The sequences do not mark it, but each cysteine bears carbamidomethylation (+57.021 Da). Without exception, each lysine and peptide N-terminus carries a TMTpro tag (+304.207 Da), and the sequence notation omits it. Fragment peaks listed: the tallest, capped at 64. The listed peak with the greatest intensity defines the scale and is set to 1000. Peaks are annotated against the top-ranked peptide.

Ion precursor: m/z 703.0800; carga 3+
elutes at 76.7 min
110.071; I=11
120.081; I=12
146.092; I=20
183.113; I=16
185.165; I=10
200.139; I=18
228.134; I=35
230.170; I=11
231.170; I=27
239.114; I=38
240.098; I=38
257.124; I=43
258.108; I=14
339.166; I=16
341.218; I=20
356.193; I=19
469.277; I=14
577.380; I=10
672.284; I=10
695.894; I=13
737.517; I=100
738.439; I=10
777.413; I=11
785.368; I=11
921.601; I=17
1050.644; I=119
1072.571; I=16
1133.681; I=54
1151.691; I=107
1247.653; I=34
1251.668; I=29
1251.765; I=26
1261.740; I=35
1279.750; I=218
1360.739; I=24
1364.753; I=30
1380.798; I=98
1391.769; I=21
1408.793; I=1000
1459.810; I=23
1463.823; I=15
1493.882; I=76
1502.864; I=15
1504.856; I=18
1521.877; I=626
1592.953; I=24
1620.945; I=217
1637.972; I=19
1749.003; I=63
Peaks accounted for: y2 (231.17); b1 (737.52); b3 (921.60); b4 (1050.64); b5 (1151.69); b6 (1279.75); b7 (1408.79); b8 (1521.88); b9 (1620.95); b10 (1749.00); y3-H2O (341.22); y4-H2O (469.28); b5-H2O (1133.68); b6-H2O (1261.74); b7-NH3 (1391.77); b7-H2O^2 (695.89); b8-NH3 (1504.86); a7 (1380.80); a8 (1493.88); a9 (1592.95); int VQ-CO (200.14); int VQ (228.13); int QE-H2O (240.10); int QQ (257.12); int QE (258.11); int VQQ (356.19); int PSETQE (672.28)
Best match: KPSETQELVQQVL
Assignment confidence: very high, 99%
Molecular formula: C81[13C]14H161N19[15N]4O29; Monoisotopic mass: 2106.2182 Da; Share of listed intensity explained: 88%; Measured neutral mass: 2106.218 Da; Termini: one end was not made by the enzyme; Stretches of unproven order: P2-S3, V12-L13

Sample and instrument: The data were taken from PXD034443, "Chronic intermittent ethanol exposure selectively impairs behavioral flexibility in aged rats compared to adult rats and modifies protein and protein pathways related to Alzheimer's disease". Sample: Rattus norvegicus. Sample details: material: hippocampus; time: aged (70 weeks old at start); tmt mix: ethanol gavage and water gavage rats; fraction: 2. Enzymatic digestion was performed using trypsin. Spectra from Q Exactive HF.